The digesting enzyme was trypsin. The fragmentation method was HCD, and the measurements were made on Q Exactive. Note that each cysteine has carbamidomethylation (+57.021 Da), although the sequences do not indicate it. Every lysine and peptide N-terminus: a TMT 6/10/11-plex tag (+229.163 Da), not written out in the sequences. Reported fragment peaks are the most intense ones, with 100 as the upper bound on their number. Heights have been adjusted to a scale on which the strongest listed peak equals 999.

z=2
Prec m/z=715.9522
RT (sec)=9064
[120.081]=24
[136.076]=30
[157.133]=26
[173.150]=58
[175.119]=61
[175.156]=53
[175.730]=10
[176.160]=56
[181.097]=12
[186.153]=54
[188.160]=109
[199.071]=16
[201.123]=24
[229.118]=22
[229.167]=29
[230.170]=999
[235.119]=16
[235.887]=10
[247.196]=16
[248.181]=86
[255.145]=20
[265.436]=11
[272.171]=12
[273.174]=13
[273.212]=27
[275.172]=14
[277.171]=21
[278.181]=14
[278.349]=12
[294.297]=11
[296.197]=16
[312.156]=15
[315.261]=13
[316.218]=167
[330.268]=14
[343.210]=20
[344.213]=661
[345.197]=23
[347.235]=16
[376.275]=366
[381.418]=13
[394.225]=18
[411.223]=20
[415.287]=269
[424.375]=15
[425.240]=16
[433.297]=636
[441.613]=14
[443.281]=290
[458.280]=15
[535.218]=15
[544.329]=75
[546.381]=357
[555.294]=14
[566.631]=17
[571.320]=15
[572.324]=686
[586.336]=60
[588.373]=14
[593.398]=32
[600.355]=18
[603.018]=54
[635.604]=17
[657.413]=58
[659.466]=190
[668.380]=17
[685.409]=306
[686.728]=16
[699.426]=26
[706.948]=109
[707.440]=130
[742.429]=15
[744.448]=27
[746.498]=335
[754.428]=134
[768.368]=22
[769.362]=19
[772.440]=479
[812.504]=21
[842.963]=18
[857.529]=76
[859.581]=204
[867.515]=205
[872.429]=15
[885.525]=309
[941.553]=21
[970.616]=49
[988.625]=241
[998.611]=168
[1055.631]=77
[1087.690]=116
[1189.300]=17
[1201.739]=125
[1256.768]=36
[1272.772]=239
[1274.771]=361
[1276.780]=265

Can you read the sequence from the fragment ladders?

Neutral precursor mass: 1429.890 Da, from m/z 715.9522 at charge 2+.

y fragments, read from the C-terminus, starting with one water and one proton (19.018):
y1 376.275: +357.257 = K(+229.16)
y2 433.297: +57.022 = G
y3 546.381: +113.084 = L/I
y4 659.466: +113.085 = L/I
y5 746.498: +87.032 = S
y6 859.581: +113.083 = L/I
y7 988.625: +129.044 = E
y8 1087.690: +99.065 = V
Delta mass, final y ion to intact peptide (MH+): 343.21 = N with the terminal +229.16

b series, reading in from the N-terminus, initial value a proton (1.007):
b1 344.213: +343.206 = N with the terminal +229.16
b2 443.281: +99.068 = V
b3 572.324: +129.043 = E
b4 685.409: +113.085 = L/I
b5 772.440: +87.031 = S
b6 885.525: +113.085 = L/I
b7 998.611: +113.086 = L/I
b8 1055.631: +57.020 = G
Subtract the last b ion from the whole peptide (MH+, less water): 357.26 = K(+229.16)

matched_peptide = NVELSLLGK; calculated_mass = 1429.891 Da. The ladders do not distinguish L from I.

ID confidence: high, 99%
Assignments: internal-LS 201.123; internal-VE 229.118; intact tag 230.170; a1 316.218; b1 344.213; y1 376.275; a2 415.287; y2 433.297; b2 443.281; a3 544.329; y3 546.381; b3-NH3 555.294; b3 572.324; a4 657.413; y4 659.466; b4-NH3 668.380; b4 685.409; prec-H2O++ 706.948; prec-NH3++ 707.440; a5 744.448; y5 746.498; b5-H2O 754.428; b5 772.440; a6 857.529; y6 859.581; b6-H2O 867.515; b6 885.525; y7-H2O 970.616; y7 988.625; b7 998.611; b8 1055.631; y8 1087.690